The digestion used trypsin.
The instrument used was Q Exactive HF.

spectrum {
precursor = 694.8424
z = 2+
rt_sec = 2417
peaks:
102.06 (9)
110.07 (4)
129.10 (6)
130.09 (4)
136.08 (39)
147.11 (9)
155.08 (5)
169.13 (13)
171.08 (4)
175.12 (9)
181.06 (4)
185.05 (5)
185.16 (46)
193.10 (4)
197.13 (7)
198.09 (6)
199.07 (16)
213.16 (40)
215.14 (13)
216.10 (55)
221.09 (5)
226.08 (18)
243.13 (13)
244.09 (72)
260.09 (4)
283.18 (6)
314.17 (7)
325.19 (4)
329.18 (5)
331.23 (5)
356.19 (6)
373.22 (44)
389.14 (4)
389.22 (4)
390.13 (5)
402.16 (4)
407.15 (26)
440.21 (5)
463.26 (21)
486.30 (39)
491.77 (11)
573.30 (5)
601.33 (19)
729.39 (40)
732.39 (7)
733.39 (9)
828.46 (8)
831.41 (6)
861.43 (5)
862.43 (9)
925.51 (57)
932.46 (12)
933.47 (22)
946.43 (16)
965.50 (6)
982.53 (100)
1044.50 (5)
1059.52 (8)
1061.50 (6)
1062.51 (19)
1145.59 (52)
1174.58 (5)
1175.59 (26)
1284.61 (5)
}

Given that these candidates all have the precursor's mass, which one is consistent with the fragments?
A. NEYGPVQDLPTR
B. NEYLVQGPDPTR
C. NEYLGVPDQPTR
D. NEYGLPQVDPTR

Candidate A: NEYGPVQDLPTR. Per candidate, the matched b and y ions number 14 for A, 8 for B, 8 for C and 10 for D.

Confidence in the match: 99%
Fragment annotation: 102.06 -> imm E; 136.08 -> imm Y; 155.08 -> GP internal; 169.13 -> PV-CO internal; 175.12 -> y_1; 193.10 -> YG-CO internal; 197.13 -> PV internal; 216.10 -> a_2; 221.09 -> YG internal; 226.08 -> b_2-H2O; 244.09 -> b_2; 325.19 -> PVQ internal; 356.19 -> y_3-NH3; 373.22 -> y_3; 389.14 -> b_3-H2O; 390.13 -> b_3-NH3; 407.15 -> b_3; 440.21 -> PVQD internal; 463.26 -> y_8 2+; 486.30 -> y_4; 491.77 -> y_9 2+; 573.30 -> y_10 2+; 601.33 -> y_5; 729.39 -> y_6; 828.46 -> y_7; 925.51 -> y_8; 965.50 -> y_9-NH3; 982.53 -> y_9; 1145.59 -> y_10